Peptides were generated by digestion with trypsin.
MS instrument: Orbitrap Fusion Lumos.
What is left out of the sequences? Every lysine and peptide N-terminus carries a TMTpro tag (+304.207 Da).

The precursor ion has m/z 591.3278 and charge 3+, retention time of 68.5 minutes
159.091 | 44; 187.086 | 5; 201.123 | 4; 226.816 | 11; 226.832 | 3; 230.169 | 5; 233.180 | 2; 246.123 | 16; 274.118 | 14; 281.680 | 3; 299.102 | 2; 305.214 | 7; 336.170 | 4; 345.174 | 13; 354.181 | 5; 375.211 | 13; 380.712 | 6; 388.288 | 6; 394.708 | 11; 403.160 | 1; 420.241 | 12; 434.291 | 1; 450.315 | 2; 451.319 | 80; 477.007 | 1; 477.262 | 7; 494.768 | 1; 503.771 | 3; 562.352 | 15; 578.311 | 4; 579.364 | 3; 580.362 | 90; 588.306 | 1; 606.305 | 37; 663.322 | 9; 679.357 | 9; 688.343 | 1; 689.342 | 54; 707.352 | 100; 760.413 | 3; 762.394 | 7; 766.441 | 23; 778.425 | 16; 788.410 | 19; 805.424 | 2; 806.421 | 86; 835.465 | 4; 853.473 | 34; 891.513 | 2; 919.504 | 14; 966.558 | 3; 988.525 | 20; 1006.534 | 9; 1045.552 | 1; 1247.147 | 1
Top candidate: DGETVISWEK
Match probability: 99%
PTMs: only the fixed ones
Theoretical neutral mass: 1770.9649 Da
Precursor mass error: -1.9 ppm
Bonds covered: 9 of 9
Ions assigned: [(159.09, "W immonium"), (201.12, "int TV"), (246.12, "int SW-CO"), (274.12, "int SW"), (281.68, "y2-H2O++"), (305.21, "cleaved tag"), (375.21, "y3-NH3++"), (403.16, "int SWE"), (420.24, "b1+"), (434.29, "y1-NH3+"), (451.32, "y1+"), (477.26, "b2+"), (562.35, "y2-H2O+"), (578.31, "a3+"), (580.36, "y2+"), (606.31, "b3+"), (679.36, "a4+"), (689.34, "b4-H2O+"), (707.35, "b4+"), (766.44, "y3+"), (778.43, "a5+"), (788.41, "b5-H2O+"), (806.42, "b5+"), (835.47, "y4-H2O+"), (853.47, "y4+"), (891.51, "a6+"), (919.50, "b6+"), (966.56, "y5+"), (988.53, "b7-H2O+"), (1006.53, "b7+")]